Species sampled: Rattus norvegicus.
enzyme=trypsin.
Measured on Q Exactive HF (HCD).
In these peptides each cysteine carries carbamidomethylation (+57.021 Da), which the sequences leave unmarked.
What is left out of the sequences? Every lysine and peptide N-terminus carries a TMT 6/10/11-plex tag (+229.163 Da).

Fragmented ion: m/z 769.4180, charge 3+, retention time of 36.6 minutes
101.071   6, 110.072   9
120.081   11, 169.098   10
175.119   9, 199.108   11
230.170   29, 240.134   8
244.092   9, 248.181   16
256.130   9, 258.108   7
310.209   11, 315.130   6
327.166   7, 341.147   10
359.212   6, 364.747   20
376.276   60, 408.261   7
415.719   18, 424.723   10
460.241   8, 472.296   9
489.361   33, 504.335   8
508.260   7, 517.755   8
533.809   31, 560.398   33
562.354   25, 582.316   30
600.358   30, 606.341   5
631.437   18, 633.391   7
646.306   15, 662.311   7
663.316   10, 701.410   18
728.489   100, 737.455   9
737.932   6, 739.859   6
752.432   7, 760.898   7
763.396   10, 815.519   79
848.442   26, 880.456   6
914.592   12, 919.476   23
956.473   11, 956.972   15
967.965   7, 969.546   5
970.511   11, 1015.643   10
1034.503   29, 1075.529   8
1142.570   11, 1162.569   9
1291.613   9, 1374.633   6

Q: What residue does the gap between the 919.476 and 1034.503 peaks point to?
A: gap=115.027; residue=aspartate (D); residue mass=115.027

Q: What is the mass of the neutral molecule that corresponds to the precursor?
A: 2305.232 Da, which is the difference m/z − 1.00728 multiplied by 3.

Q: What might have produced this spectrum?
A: ELQTM(ox)ADQETVSPAAIK, 99%

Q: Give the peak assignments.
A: 376.276 = y1, 489.361 = y2, 560.398 = y3, 631.437 = y4, 728.489 = y5, 364.747 = y5++, 815.519 = y6, 408.261 = y6++, 914.592 = y7, 1015.643 = y8, 359.212 = b1, 472.296 = b2, 600.358 = b3, 701.410 = b4, 848.442 = b5, 919.476 = b6, 1034.503 = b7, 1162.569 = b8, 1291.613 = b9, 970.511 = b7-CH4SO, 1374.633 = b10-H2O, 169.098 = internal PA, 240.134 = internal PAA, 244.092 = internal DQ, 256.130 = internal SPA, 258.108 = internal QE, 315.130 = internal ADQ, 327.166 = internal SPAA, 101.071 = Imm-Q, 230.170 = intact tag

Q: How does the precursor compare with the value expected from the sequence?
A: Calculation gives m/z 769.4153, hence an error of +3.5 ppm.

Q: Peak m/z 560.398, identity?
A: Ion y3 is the peak at m/z 560.398: the last 3 residues (AIK), charge 1+.

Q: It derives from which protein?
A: Pyrroline-5-carboxylate reductase (Pycr1, A0ABK0LMJ1), residues 341 to 357.